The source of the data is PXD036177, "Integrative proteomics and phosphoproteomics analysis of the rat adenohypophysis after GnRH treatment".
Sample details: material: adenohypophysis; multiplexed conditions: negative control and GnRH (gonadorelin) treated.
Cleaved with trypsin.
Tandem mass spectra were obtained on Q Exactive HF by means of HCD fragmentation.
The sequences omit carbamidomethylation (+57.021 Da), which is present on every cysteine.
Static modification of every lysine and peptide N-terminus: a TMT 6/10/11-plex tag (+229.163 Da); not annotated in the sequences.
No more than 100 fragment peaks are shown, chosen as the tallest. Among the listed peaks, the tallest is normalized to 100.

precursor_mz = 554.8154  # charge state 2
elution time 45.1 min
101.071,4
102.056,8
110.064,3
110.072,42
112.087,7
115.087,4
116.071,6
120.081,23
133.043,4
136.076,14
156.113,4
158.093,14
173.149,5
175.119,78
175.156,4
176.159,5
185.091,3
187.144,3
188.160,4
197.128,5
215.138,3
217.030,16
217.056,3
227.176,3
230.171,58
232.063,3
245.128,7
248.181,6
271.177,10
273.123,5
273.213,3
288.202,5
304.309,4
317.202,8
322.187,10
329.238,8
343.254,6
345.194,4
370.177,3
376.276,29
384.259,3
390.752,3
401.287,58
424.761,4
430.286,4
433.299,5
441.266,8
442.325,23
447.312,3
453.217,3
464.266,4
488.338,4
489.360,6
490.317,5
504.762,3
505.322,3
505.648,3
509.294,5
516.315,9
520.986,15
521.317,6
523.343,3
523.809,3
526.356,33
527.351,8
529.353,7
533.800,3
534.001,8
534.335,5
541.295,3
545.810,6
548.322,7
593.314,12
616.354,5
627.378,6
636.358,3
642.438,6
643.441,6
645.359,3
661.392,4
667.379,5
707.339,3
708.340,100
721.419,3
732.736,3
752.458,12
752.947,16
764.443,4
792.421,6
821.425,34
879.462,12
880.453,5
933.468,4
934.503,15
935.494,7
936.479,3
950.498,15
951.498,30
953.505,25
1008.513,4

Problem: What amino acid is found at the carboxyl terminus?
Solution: Residue: arginine (R).

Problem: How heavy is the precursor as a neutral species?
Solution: 1107.616 Da, which is the difference m/z − 1.00728 multiplied by 2.

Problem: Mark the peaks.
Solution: 175.119 is y(1) +R | 288.202 is y(2) +L | 401.287 is y(3) +L | 516.315 is y(4) +D | 645.359 is y(5) +E | 792.421 is y(6) +F | 317.202 is b(1) +S | 464.266 is b(2) +F | 593.314 is b(3) +E | 708.340 is b(4) +D | 821.425 is b(5) +L | 934.503 is b(6) +L | 158.093 is y(1)-17 | 271.177 is y(2)-17 | 384.259 is y(3)-17 | 545.810 is parent-18(2+) | 102.056 is Imm-E | 112.087 is Imm-R-17 | 120.081 is Imm-F | 230.171 is tag ion

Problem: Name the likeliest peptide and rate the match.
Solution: SFEDLLR
Probability: 99%

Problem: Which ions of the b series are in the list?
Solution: b1, b2, b3, b4, b5 and b6.